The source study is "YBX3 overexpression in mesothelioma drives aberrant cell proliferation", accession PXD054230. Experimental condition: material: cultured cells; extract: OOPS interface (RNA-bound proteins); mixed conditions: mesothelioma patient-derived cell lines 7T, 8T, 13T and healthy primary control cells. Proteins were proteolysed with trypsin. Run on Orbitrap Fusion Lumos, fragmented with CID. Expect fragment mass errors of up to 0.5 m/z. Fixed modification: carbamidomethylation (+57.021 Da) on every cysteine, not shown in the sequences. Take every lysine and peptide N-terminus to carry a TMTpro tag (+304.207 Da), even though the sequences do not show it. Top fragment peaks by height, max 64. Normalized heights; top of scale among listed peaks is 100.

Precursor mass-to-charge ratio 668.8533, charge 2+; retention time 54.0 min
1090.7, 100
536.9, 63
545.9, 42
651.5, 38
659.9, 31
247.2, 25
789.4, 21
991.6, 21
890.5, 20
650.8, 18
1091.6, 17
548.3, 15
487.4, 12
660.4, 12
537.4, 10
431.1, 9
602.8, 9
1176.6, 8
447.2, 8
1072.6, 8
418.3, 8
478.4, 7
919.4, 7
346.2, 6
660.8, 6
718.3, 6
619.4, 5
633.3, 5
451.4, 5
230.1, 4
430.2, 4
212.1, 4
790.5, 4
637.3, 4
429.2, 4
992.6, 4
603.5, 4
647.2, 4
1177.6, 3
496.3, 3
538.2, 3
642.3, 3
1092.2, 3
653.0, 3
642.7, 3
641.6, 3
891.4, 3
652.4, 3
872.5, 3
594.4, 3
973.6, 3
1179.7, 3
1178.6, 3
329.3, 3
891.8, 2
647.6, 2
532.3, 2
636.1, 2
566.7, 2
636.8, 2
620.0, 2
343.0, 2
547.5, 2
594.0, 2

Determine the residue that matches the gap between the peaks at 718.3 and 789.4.
The difference is 71.1, which corresponds to alanine (A), residue mass 71.0.

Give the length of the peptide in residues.
11 residues long.

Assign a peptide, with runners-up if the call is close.
IGGDAATTVNN
P(correct): 0.99
Other contenders: none in contention

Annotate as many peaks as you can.
230.1: y2-NH3, 247.2: y2, 346.2: y3, 418.3: b1, 429.2: y4-H2O, 430.2: y4-NH3, 447.2: y4, 532.3: b3, 548.3: y5, 659.9: p-H2O^2, 718.3: b5, 789.4: b6, 790.5: b6+i, 872.5: b7-H2O, 890.5: b7, 891.4: b7+i, 919.4: y10, 973.6: b8-H2O, 991.6: b8, 992.6: b8+i, 1072.6: b9-H2O, 1090.7: b9, 1091.6: b9+i, 1176.6: a10

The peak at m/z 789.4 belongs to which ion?
The signal at m/z 789.4 is annotated b6: the first 6 residues (IGGDAA), charge 1+.

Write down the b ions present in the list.
b1, b3, b5, b6, b7, b8 and b9.